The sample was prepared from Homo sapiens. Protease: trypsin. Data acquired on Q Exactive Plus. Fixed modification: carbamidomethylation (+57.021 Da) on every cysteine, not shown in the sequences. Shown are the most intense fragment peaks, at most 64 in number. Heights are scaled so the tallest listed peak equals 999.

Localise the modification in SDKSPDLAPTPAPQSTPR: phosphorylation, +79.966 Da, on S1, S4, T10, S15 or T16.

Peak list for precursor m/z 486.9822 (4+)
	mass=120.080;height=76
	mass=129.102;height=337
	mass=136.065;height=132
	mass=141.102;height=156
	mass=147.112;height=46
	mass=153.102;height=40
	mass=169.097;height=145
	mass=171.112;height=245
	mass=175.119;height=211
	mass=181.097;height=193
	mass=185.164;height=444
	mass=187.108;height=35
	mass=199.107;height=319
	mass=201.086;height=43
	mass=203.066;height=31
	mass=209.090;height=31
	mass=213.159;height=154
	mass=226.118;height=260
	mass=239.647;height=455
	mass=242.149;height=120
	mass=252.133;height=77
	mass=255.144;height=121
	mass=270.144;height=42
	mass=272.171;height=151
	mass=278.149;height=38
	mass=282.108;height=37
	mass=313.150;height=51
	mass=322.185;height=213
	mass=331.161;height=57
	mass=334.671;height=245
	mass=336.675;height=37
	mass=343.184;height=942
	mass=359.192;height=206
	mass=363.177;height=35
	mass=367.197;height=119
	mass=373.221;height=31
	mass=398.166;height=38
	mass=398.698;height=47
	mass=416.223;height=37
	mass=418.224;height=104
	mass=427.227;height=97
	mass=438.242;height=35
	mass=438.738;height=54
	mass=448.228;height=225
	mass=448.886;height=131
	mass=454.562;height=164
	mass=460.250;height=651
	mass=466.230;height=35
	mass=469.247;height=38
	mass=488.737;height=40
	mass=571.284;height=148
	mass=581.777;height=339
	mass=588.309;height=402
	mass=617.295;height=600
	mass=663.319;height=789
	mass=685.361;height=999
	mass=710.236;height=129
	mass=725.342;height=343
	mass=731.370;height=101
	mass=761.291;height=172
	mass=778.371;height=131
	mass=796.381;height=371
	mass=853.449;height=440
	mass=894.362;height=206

There is a fit between b2 at 203.066 and b3 at 331.161 and S4, and none between b2 at 203.066 and b3 at 331.161 and S1. Putting the modification on S4 matches b6 at 710.236 and b8 at 894.362; putting it on T10 does not. Fits S4, not S15: y6++ at 343.184, y4 at 460.250 and y6 at 685.361. The modification is placed on S4, which gives SDKS(ph)PDLAPTPAPQSTPR.

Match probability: 0.98
Peak annotations: 141.102 AP-CO internal, 169.097 AP internal, 171.112 PT-CO internal, 175.119 y1, 181.097 PT-H2O internal, 199.107 PT internal, 203.066 b2, 226.118 PQ internal, 252.133 APT-H2O internal, 255.144 y2-NH3, 270.144 APT internal, 272.171 y2, 313.150 b3-H2O, 331.161 b3, 334.671 y6-NH3++, 343.184 y6++, 363.177 b7-H3PO4++, 367.197 APTP internal, 373.221 y3, 398.698 b8-H3PO4++, 418.224 y8-H2O++, 427.227 y8++, 460.250 y4, 571.284 y5-NH3, 588.309 y5, 685.361 y6, 710.236 b6, 725.342 b7-H3PO4, 796.381 b8-H3PO4, 853.449 y8, 894.362 b8